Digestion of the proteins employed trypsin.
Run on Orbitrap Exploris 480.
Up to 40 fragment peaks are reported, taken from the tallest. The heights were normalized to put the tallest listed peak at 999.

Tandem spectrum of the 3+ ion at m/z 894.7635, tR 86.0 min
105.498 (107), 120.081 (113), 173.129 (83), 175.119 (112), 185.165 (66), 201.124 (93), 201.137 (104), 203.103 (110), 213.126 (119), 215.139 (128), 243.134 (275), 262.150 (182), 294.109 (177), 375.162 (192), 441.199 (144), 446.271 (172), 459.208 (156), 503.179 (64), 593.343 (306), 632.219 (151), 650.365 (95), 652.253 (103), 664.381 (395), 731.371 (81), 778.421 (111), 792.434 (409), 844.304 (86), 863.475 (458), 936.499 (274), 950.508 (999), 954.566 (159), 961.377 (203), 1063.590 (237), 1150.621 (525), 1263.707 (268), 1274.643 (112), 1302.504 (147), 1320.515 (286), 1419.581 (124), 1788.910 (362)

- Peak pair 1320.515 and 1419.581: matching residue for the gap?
  The two peaks differ by 99.066; this matches valine (V), residue mass 99.068.

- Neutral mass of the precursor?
  Mass (neutral) 2681.269 Da, computed as (m/z − 1.00728) × 3.

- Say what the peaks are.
  175.12  y1+ +R
262.15  y2+ +S
446.27  y4+ +AI
593.34  y5+ +F
664.38  y6+ +A
792.43  y7+ +Q
863.48  y8+ +A
950.51  y9+ +S
1063.59  y10+ +L
1150.62  y11+ +S
1263.71  y12+ +L
243.13  b2+ +IE
459.21  b4+ +SE
961.38  b8+
1320.52  b11+ +ETE
1419.58  b12+ +V
441.20  b4-H2O+
1302.50  b11-H2O+
215.14  a2+
173.13  int LS-CO
201.12  int LS
503.18  int PC(+45.99)QQ
632.22  int PC(+45.99)QQE
120.08  imm. F

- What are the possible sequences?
  * IESEPC(+45.99)QQETEVLSLSAQAFAISR	99%

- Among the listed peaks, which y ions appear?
  y1, y2, y4, y5, y6, y7, y8, y9, y10, y11 and y12.

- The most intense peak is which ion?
  The peak at m/z 950.508 is assigned to y9+, which represents the last 9 residues (SAQAFAISR), charge 1+.

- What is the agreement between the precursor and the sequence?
  Referenced to the computed m/z of 894.7632, the error is +0.4 ppm.